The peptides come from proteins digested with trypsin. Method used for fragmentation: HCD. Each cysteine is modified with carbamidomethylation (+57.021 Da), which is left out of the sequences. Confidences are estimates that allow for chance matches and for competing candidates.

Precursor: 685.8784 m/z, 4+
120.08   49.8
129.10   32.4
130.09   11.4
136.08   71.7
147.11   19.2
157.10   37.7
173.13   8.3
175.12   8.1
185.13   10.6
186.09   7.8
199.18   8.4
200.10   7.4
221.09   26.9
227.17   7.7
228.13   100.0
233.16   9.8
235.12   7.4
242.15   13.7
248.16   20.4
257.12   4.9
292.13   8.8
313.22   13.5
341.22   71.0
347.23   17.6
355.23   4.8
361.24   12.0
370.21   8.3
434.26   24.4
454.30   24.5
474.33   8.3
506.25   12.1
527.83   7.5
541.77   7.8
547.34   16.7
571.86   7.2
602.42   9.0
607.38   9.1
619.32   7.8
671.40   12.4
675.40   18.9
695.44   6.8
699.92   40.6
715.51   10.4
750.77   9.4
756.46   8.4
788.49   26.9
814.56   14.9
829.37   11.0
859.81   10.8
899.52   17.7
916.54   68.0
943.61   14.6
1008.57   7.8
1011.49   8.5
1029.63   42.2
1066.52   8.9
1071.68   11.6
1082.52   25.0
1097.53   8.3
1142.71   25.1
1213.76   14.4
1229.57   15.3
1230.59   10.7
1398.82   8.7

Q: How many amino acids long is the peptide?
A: Its length is 27 residues.

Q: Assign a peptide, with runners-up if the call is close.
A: YGAAEPHTIAAFLGGAAAQEVIKIITK
Confidence in the match: 99%

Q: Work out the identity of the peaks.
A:
- int LGG, 228.13
- imm Y, 136.08
- imm F, 120.08
- y(14) 2+, 699.92
- y(1)-H2O, 129.10
- b(2), 221.09
- y(10), 1142.71
- b(11), 1082.52
- y(2), 248.16
- y(1), 147.11
- b(12), 1229.57
- y(7), 814.56
- y(8), 943.61
- y(11), 1213.76
- y(13) 2+, 671.40
- b(10) 2+, 506.25
- y(3), 361.24
- y(9), 1071.68
- y(1)-NH3, 130.09
- y(26) 3+, 859.81
- int IA, 185.13
- y(6), 715.51
- y(11) 2+, 607.38
- y(5), 602.42
- b(3), 292.13
- y(14), 1398.82
- b(10), 1011.49
- y(15) 2+, 756.46
- int II-CO, 199.18
- y(4), 474.33
- int GGA, 186.09
- b(11) 2+, 541.77
- int II, 227.17
- y(9)-NH3 2+, 527.83
- int PH, 235.12
- int AQ, 200.10
- y(10) 2+, 571.86
- int GGAA, 257.12

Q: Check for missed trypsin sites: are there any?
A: Yes, 1; the enzyme did not cut after K23.

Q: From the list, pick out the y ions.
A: y1, y2, y3, y4, y5, y6, y7, y8, y9, y10, y11, y13, y14, y15 and y26.